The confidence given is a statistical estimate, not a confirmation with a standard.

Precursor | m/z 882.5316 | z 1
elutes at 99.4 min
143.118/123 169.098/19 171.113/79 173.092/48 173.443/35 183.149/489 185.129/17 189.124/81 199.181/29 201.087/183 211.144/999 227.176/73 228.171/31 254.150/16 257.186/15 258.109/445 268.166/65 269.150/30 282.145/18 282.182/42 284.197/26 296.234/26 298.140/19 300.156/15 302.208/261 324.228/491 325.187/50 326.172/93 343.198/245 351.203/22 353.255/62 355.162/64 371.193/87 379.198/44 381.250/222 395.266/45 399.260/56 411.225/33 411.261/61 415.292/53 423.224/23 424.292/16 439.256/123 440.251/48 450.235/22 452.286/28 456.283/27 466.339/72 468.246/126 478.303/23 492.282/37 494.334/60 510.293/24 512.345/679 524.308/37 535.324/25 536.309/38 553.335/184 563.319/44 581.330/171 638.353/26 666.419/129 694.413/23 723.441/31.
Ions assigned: 171.11 (y2-H2O), 173.09 (a2), 189.12 (y2), 201.09 (b2), 258.11 (b3), 268.17 (internal-GIP), 282.15 (internal-EGI-H2O), 284.20 (y3-H2O), 300.16 (internal-EGI), 302.21 (y3), 324.23 (internal-IPL), 343.20 (a4), 371.19 (b4), 381.25 (internal-GIPL), 415.29 (y4), 440.25 (a5), 450.24 (b5-H2O), 468.25 (b5), 512.35 (y5), 553.34 (a6), 563.32 (b6-H2O), 581.33 (b6), 666.42 (a7), 694.41 (b7)
Likeliest peptide: AEGIPLLGI
Est. probability: 99%
Next best: none in contention
PTMs: none
Molecular formula: C41H71N9O12
Calculated mass: 881.5222 Da
Precursor mass error: +2.4 ppm
Intensity explained: 55%
Source protein: Ectopic P granules protein 5 homolog (EPG5, Q9HCE0)
Protein positions: 1039-1047
Taxon: Homo sapiens
Order taken from the database: A1-E2, G8-I9

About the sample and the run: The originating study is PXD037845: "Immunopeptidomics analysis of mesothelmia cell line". This sample is of Homo sapiens origin. The peptides were not produced by a protease digestion step. Tandem mass spectra were obtained on Orbitrap Fusion.